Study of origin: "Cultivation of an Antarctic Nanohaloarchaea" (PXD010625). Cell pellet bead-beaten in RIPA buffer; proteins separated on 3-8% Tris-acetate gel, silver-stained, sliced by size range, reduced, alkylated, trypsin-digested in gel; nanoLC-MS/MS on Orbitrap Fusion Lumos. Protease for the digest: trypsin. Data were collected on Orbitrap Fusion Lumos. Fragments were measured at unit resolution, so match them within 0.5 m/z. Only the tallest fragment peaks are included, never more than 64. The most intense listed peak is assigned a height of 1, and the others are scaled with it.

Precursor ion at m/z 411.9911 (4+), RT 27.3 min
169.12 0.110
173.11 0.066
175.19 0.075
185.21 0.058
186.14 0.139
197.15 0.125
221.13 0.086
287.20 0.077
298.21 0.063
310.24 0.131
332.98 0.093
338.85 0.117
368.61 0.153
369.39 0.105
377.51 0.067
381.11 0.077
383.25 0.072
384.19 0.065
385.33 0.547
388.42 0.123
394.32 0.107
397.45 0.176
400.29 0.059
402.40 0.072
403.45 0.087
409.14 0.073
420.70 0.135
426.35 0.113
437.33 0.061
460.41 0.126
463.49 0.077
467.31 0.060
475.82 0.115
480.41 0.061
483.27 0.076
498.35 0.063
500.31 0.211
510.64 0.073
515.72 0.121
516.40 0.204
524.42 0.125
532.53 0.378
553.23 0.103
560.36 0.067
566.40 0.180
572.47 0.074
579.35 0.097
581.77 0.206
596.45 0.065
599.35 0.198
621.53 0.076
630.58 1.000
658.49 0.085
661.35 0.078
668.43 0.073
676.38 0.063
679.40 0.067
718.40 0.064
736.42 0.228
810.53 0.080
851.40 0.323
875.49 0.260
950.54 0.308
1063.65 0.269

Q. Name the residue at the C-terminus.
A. It is arginine (R).

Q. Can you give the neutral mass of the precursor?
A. 1643.935 Da, obtained as 4 × (m/z − 1.00728).

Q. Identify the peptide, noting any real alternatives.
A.
* VTGKPVIVDHVDPIR, almost certain

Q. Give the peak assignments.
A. a2 (173.11), y1 (175.19), y3 (385.33), y10^3 (388.42), y11^3 (420.70), y7^2 (426.35), y8^2 (475.82), y4 (500.31), y9^2 (532.53), y10^2 (581.77), y5 (599.35), y11^2 (630.58), b13^2 (679.40), y6-H2O (718.40), y6 (736.42), y7 (851.40), y8 (950.54), y9 (1063.65)